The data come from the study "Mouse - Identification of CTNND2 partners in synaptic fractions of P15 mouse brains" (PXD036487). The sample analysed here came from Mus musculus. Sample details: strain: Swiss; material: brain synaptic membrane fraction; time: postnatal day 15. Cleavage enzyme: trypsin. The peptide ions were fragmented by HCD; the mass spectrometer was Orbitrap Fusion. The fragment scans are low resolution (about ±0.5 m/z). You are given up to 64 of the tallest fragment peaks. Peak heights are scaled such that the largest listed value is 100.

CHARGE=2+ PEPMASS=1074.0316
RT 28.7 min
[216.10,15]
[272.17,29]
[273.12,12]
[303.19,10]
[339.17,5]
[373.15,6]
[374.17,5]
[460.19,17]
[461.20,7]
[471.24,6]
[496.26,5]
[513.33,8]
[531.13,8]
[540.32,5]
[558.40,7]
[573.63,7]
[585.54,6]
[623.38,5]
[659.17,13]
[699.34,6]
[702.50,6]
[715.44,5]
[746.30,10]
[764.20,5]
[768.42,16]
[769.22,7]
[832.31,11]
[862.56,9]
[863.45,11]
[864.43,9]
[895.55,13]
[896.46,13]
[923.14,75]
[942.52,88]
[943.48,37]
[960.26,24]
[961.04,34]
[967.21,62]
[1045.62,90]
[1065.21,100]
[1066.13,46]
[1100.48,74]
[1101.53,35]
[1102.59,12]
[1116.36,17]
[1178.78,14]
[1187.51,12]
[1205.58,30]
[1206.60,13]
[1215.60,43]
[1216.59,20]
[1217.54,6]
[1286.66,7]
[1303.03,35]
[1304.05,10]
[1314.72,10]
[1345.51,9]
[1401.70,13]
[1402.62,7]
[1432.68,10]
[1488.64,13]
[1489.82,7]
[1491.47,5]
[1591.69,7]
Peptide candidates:
  SKSPASTSSVN[Deamidated]GTPGSQLSTPR (fairly high)
Theoretical neutral mass: 2146.0502 Da
Share of listed intensity explained: 55%
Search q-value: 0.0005
Protein: Serine/threonine-protein kinase DCLK1 (Dclk1, Q9JLM8)
Protein positions: 305-326
Taxon: Mus musculus
Observed mass: 2146.049 Da
Stretches of unproven order: S1-K2, P4-A5, G12-T13, P14-L18, P21-R22
Explained peaks:
216.10  b2
272.17  y2
303.19  b3
373.15  y3
460.19  y4
461.20  y4 isotope
471.24  b5
540.32  b6-H2O
558.40  b6
746.30  b8
923.14  y19++
942.52  y9
943.48  y9 isotope
1065.21  prec-H2O++
1100.48  y11
1101.53  y11 isotope
1187.51  b13-H2O
1205.58  b13
1206.60  b13 isotope
1215.60  y12
1216.59  y12 isotope
1314.72  y13
1401.70  y14
1402.62  y14 isotope
1488.64  y15
1489.82  y15 isotope